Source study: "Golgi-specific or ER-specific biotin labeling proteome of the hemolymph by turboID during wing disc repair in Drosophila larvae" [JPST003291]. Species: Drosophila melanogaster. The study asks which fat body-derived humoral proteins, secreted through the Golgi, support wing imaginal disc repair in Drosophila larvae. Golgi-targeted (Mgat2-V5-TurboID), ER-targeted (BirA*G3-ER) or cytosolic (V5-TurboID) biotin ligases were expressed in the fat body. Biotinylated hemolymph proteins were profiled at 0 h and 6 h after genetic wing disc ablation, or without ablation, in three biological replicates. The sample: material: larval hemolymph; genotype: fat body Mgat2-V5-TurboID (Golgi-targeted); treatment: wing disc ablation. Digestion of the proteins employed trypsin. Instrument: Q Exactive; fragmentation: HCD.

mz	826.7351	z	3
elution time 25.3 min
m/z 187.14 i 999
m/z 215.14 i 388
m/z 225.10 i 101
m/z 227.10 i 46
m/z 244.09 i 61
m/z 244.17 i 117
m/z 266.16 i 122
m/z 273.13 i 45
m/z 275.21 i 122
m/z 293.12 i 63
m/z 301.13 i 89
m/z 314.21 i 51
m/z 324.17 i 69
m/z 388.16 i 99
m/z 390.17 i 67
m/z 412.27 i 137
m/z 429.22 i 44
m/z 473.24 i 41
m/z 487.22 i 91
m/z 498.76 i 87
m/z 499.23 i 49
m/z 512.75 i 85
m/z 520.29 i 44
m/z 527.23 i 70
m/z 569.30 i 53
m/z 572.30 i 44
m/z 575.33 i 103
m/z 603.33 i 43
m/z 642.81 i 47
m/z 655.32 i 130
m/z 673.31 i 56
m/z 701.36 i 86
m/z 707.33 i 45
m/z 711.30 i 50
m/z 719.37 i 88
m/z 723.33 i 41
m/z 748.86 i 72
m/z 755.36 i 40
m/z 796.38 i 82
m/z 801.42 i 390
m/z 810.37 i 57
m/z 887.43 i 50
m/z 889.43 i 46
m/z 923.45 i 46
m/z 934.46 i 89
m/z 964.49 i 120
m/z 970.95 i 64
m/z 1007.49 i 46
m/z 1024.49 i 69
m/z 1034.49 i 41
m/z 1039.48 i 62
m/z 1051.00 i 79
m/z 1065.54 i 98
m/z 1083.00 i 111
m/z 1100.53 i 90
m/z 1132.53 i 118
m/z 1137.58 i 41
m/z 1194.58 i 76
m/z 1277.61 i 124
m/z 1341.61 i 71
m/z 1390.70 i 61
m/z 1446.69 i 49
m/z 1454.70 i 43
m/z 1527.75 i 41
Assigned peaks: 275.21 = y2, 412.27 = y3, 575.33 = y4, 801.42 = y6, 964.49 = y7, 1065.54 = y8, 1194.58 = y9, 1341.61 = y10, 1454.70 = y11, 796.38 = y12++, 889.43 = y13++, 970.95 = y14++, 1039.48 = y15++, 1083.00 = y16++, 1132.53 = y17++, 755.36 = y17+++, 215.14 = b2, 314.21 = b3, 701.36 = b6, 887.43 = b7, 1024.49 = b8, 512.75 = b8++, 1137.58 = b9, 569.30 = b9++, 642.81 = b10++, 707.33 = b11++, 1277.61 = y10-CH4SO, 1390.70 = y11-CH4SO, 1527.75 = y12-CH4SO, 1007.49 = y15-CH4SO++, 1051.00 = y16-CH4SO++, 1100.53 = y17-CH4SO++, 520.29 = b5-H2O, 748.86 = b12-H2O++, 187.14 = a2, 225.10 = int SH, 227.10 = int PE, 266.16 = int HK, 273.13 = int HY-CO, 301.13 = int HY, 388.16 = int SHY, 390.17 = int LM(ox)E, 429.22 = int YHK, 527.23 = int HLM(ox)E, 655.32 = int PEYHK
ID: TIVSHYWHLM(ox)ETYPEYHKK
Probability: 0.99
Elemental formula: C116H164N28O31S
Monoisotopic mass: 2477.1838 Da
Precursor error: -0.1 ppm
Explained intensity: 81%
Source protein: Larval serum protein 2 (Lsp2, Q24388)
Taxon: Drosophila melanogaster
Observed mass: 2477.183 Da
Residues the ladder does not order: T1-I2, P14-E15